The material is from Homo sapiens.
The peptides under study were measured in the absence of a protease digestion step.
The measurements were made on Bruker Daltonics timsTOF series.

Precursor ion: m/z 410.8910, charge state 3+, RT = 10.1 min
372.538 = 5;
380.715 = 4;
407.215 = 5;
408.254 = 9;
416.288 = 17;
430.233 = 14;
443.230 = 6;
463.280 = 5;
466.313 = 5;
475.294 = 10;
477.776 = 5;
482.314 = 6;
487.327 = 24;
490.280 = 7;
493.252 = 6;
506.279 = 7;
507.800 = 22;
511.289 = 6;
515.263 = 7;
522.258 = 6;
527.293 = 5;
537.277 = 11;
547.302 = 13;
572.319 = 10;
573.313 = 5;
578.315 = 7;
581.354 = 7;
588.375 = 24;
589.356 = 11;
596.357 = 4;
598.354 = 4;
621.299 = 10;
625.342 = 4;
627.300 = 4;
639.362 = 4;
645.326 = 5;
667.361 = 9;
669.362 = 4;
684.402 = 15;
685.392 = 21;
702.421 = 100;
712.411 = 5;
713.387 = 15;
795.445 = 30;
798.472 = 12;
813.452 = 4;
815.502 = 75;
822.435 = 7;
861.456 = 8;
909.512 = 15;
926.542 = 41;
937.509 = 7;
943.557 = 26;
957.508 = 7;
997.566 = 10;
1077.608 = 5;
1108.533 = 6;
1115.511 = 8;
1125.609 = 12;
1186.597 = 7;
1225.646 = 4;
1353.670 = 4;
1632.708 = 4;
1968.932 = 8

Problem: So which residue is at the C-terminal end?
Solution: Leucine or isoleucine (L/I).

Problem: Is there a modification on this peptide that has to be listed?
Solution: No, none to report.

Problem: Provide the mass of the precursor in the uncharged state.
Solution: Neutral mass: 1229.651 Da; formula: (m/z − 1.00728) × 3.

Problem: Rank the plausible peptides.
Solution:
#1 SEAQINTAKRL: strong, 90%

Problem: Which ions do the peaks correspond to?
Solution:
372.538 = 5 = ?;
380.715 = 4 = ?;
407.215 = 5 = ?;
408.254 = 9 = y7^2;
416.288 = 17 = y3;
430.233 = 14 = ?;
443.230 = 6 = ?;
463.280 = 5 = y8-H2O^2;
466.313 = 5 = ?;
475.294 = 10 = ?;
477.776 = 5 = ?;
482.314 = 6 = ?;
487.327 = 24 = y4;
490.280 = 7 = ?;
493.252 = 6 = ?;
506.279 = 7 = ?;
507.800 = 22 = y9^2;
511.289 = 6 = ?;
515.263 = 7 = ?;
522.258 = 6 = ?;
527.293 = 5 = ?;
537.277 = 11 = ?;
547.302 = 13 = ?;
572.319 = 10 = y10^2;
573.313 = 5 = ?;
578.315 = 7 = ?;
581.354 = 7 = ?;
588.375 = 24 = y5;
589.356 = 11 = ?;
596.357 = 4 = ?;
598.354 = 4 = ?;
621.299 = 10 = ?;
625.342 = 4 = ?;
627.300 = 4 = ?;
639.362 = 4 = ?;
645.326 = 5 = ?;
667.361 = 9 = ?;
669.362 = 4 = ?;
684.402 = 15 = y6-H2O;
685.392 = 21 = y6-NH3;
702.421 = 100 = y6;
712.411 = 5 = ?;
713.387 = 15 = ?;
795.445 = 30 = ?;
798.472 = 12 = y7-NH3;
813.452 = 4 = ?;
815.502 = 75 = y7;
822.435 = 7 = ?;
861.456 = 8 = ?;
909.512 = 15 = ?;
926.542 = 41 = y8-NH3;
937.509 = 7 = ?;
943.557 = 26 = y8;
957.508 = 7 = ?;
997.566 = 10 = y9-NH3;
1077.608 = 5 = ?;
1108.533 = 6 = ?;
1115.511 = 8 = ?;
1125.609 = 12 = y10-H2O;
1186.597 = 7 = ?;
1225.646 = 4 = ?;
1353.670 = 4 = ?;
1632.708 = 4 = ?;
1968.932 = 8 = ?

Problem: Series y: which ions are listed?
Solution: y3, y4, y5, y6, y7, y8, y9 and y10.

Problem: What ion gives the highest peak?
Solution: m/z 702.421 represents y6, namely the last 6 residues (NTAKRL), charge 1+.